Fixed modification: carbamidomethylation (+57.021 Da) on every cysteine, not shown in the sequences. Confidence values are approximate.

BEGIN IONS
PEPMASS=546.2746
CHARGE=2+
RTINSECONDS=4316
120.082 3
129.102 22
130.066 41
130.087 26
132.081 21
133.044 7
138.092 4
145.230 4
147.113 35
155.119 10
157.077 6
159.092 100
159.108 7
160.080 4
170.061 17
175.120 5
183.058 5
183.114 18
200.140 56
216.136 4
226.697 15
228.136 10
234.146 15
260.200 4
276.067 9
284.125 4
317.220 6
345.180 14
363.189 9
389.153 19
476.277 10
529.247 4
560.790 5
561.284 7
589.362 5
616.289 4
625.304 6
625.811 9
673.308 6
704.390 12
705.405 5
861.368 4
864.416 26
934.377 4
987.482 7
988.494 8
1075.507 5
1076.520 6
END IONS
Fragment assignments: 200.14 a2, 147.11 y1, 864.42 y7, 130.09 y1-NH3, 129.10 y1-H2O, 389.15 internal-LCD, 234.15 y2, 345.18 y3-H2O, 704.39 y6, 228.14 b2, 476.28 y4, 363.19 y3, 133.04 immonium C(cam), 589.36 y5, 216.14 y2-H2O, 616.29 b5
Ranking:
- NLCDIIESK 0.99
Monoisotopic mass: 1090.5329 Da | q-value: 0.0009 | Organism: Homo sapiens | Measured neutral mass: 1090.535 Da

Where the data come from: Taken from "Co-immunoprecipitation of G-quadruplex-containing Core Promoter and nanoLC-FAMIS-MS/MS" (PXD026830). Organism of origin: Homo sapiens. Conditions of this sample: strain: HEK293T; material: nuclear extract; extract: pull-down with biotinylated G4-containing core promoter DNA; treatment: vehicle (DMSO). The protein sample was treated with trypsin for digestion. Fragment spectra were generated by HCD and measured on Orbitrap Exploris 480.